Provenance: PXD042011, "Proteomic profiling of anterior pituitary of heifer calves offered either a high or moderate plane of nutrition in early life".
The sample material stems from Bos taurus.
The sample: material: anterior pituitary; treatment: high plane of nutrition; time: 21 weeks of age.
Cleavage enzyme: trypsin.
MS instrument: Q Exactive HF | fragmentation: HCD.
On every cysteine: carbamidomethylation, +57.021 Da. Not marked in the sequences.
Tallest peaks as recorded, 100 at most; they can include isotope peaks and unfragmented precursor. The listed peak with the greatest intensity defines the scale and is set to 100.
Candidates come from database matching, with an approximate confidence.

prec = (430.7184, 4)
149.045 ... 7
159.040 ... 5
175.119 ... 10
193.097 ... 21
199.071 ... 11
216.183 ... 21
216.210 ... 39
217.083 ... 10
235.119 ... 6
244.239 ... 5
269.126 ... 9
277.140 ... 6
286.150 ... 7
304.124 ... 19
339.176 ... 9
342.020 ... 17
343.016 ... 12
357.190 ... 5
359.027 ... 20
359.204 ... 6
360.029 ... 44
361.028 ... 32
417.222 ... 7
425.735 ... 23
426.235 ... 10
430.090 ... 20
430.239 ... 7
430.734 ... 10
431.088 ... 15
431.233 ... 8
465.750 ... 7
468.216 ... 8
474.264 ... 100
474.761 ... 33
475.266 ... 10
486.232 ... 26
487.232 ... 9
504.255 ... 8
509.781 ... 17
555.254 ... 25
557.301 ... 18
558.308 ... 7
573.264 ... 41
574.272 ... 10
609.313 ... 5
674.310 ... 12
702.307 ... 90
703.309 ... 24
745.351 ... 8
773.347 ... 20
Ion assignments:
  175.119 y1
  199.071 internal-ES-H2O
  217.083 internal-ES
  235.119 internal-PH
  269.126 b2-NH3
  286.150 b2
  339.176 b3-H2O
  357.190 b3
  359.204 y3
  417.222 y7-NH3++
  425.735 y7++
  426.235 y7++ iso1
  465.750 y8-NH3++
  468.216 b4-H2O
  474.264 y8++
  474.761 y8++ iso1
  475.266 y8++ iso2
  486.232 b4
  487.232 b4 iso1
  509.781 y9++
  555.254 b5-H2O
  557.301 y5
  558.308 y5 iso1
  573.264 b5
  574.272 b5 iso1
  609.313 y11-NH3++
  674.310 a6
  702.307 b6
  703.309 b6 iso1
  745.351 a7
  773.347 b7
Rank 1: ERAESEAPHRPTSPR, 0.99
PTMs: none; Molecular formula: C70H114N26O25; Calculated mass: 1718.8448 Da; Intensity explained: 65%; Backbone bonds with an ion: 10 of 14; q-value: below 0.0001; From protein: SH3 domain binding protein 1 (SH3BP1, E1BH11); Taxon: Bos taurus; Measured neutral mass: 1718.844 Da